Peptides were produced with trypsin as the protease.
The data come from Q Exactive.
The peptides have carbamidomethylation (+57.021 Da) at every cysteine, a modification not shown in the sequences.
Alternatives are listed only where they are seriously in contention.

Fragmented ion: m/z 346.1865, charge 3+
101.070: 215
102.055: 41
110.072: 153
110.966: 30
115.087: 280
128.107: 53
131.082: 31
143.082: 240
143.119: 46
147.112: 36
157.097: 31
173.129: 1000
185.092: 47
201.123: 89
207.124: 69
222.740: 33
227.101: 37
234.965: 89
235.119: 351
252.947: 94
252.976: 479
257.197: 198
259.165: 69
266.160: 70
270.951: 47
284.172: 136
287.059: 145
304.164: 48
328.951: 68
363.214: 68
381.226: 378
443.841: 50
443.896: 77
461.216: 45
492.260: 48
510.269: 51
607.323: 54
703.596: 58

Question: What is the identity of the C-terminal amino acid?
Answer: Lysine (K)

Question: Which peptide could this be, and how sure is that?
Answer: TVAASPEPHK
Confidence: 0.99
Other contenders: none

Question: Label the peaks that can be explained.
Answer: 147.112 -> y(1), 284.172 -> y(2), 381.226 -> y(3), 510.269 -> y(4), 607.323 -> y(5), 304.164 -> y(5)^2, 201.123 -> b(2), 266.160 -> y(2)-18, 363.214 -> y(3)-18, 492.260 -> y(4)-18, 173.129 -> a(2), 461.216 -> int. PEPH, 102.055 -> imm(E), 110.072 -> imm(H)